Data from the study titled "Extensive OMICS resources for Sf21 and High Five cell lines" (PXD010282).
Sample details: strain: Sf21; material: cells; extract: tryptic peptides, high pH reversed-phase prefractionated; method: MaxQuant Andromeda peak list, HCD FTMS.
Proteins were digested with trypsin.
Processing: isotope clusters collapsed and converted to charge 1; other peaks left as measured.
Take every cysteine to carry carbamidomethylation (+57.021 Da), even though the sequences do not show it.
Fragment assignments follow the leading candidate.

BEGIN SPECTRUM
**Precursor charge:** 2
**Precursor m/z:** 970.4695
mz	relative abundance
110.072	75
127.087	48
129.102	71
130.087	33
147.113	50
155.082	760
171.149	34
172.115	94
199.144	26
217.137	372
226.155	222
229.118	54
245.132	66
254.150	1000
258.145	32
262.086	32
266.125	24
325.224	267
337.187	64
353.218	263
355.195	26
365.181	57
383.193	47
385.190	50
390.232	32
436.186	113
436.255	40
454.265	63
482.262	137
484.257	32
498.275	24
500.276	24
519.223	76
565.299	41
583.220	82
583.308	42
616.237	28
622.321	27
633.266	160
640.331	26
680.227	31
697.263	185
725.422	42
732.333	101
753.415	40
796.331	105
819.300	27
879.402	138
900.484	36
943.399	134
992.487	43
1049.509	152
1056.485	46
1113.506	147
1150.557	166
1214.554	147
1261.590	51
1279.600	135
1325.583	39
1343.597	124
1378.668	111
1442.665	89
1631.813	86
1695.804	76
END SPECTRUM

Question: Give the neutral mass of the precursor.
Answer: First m/z − 1.00728, then × 2: 1938.924 Da.

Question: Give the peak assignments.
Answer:
- 147.113: y1 +K
- 436.186: y3 +CE
- 583.220: y4 +M[Oxidation]
- 697.263: y5 +N
- 796.331: y6 +V
- 943.399: y7 +F
- 1056.485: y8 +L
- 1113.506: y9 +G
- 1214.554: y10 +T
- 1343.597: y11 +E
- 1442.665: y12 +V
- 1695.804: y15 +PGV
- 245.132: b2 +MI
- 498.275: b5 +PGV
- 129.102: y1-18
- 130.087: y1-17
- 258.145: y2-18
- 519.223: y4-64
- 633.266: y5-64
- 732.333: y6-64
- 879.402: y7-64
- 992.487: y8-64
- 1049.509: y9-64
- 1150.557: y10-64
- 1279.600: y11-64
- 1325.583: y11-18
- 1378.668: y12-64
- 1631.813: y15-64
- 217.137: a2
- 254.150: internal PGV
- 353.218: internal PGVV
- 482.262: internal PGVVE
- 583.308: internal PGVVET

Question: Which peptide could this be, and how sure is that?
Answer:
- MIPGVVETGLFVNM[Oxidation]CEK, 99%

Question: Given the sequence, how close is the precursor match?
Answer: The m/z calculates to 970.4699, so the error is -0.5 ppm.

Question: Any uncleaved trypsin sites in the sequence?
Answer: There are none.

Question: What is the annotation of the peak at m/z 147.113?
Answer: The ion y1 gives the peak at m/z 147.113; it corresponds to the last residue (K), charge 1+.

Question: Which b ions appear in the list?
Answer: b2 and b5.